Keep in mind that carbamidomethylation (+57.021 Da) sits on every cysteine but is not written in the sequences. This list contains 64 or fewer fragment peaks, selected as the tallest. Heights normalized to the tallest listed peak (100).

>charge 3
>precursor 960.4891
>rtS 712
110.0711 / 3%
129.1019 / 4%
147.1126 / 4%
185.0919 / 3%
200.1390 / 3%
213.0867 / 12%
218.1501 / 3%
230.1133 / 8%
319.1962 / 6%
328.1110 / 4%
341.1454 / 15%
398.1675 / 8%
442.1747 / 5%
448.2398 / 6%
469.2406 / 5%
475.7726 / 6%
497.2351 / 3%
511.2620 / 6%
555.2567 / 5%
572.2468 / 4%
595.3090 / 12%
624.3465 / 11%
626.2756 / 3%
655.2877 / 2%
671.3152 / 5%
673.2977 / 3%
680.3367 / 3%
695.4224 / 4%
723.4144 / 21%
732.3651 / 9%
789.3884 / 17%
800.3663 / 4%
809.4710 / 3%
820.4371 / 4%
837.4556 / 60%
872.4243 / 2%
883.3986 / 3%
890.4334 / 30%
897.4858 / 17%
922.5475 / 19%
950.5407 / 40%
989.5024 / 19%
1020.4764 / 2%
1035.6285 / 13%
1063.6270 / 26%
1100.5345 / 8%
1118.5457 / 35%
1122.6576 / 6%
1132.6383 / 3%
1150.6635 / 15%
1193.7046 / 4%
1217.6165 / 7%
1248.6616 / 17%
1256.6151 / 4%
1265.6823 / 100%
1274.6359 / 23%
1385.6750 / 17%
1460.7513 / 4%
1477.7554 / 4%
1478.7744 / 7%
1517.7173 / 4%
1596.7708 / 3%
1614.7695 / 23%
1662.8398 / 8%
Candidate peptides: {"RPQELVNLLSDPDQGVEVTGHFETAK": "99%"}
Mods: none; Monoisotopic mass: 2878.4461 Da; Mass error: -0.2 ppm; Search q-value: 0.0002
Annotation: 1265.68 (b11) | 837.46 (b7) | 950.54 (b8) | 1118.55 (y10) | 890.43 (y8) | 1063.63 (b9) | 1274.64 (y12) | 1614.77 (y15) | 723.41 (b6) | 989.50 (y9) | 922.55 (a8) | 1248.66 (b11-NH3) | 789.39 (y7) | 1385.68 (y13-NH3) | 1150.66 (b10) | 341.15 (internal PDQ) | 1035.63 (a9) | 213.09 (internal DP) | 595.31 (y5) | 624.35 (b5) | 732.37 (y6) | 398.17 (internal PDQG) | 1662.84 (b15) | 1100.53 (y10-H2O) | 1217.62 (y11) | 511.26 (b4) | 475.77 (b8^2+) | 1122.66 (a10) | 319.20 (y3) | 448.24 (y4) | 129.10 (y1-H2O) | 147.11 (y1) | 328.11 (internal DPD) | 820.44 (b7-NH3) | 1256.62 (y12-H2O) | 1477.76 (b13) | 695.42 (a6) | 1517.72 (y14) | 626.28 (internal PDQGVE) | 185.09 (internal DP-CO) | 497.24 (internal PDQGV) | 110.07 (imm(H)) | 1596.77 (y15-H2O) | 200.14 (y2-H2O) | 218.15 (y2) | 1132.64 (b10-H2O) | 872.42 (y8-H2O)

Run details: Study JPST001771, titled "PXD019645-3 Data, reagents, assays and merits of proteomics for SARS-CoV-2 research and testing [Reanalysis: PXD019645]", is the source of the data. Recorded for this sample: material: cells. The protein sample was treated with trypsin for digestion. The instrument in this experiment was Orbitrap Fusion Lumos.